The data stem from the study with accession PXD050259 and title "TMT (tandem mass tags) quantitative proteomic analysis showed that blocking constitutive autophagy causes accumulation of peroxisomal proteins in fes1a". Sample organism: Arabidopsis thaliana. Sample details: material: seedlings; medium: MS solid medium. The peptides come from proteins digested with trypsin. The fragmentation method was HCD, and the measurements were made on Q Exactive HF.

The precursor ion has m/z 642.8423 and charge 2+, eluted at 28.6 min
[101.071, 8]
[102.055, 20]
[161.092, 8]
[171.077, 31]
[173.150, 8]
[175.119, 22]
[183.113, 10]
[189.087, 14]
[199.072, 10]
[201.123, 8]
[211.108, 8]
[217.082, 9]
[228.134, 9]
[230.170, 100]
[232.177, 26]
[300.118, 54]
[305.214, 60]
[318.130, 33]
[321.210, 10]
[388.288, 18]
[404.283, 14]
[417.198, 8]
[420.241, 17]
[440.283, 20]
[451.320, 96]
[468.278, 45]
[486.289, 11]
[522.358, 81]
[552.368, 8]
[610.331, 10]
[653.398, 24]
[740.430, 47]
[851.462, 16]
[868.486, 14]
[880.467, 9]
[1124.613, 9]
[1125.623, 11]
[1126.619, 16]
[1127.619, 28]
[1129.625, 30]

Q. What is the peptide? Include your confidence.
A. TSEVQSMAK[+304.2071] (confident, 99%)

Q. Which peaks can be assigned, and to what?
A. 101.071 (Q immonium), 102.055 (E immonium), 161.092 (a2), 171.077 (b2-H2O), 189.087 (b2), 199.072 (int(SE-H2O)), 217.082 (int(SE)), 228.134 (int(VQ)), 300.118 (b3-H2O), 305.214 (tag ion), 318.130 (b3), 417.198 (b4), 451.320 (y1), 522.358 (y2), 653.398 (y3), 740.430 (y4), 851.462 (y5-NH3), 868.486 (y5)

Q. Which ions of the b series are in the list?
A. b2, b3 and b4.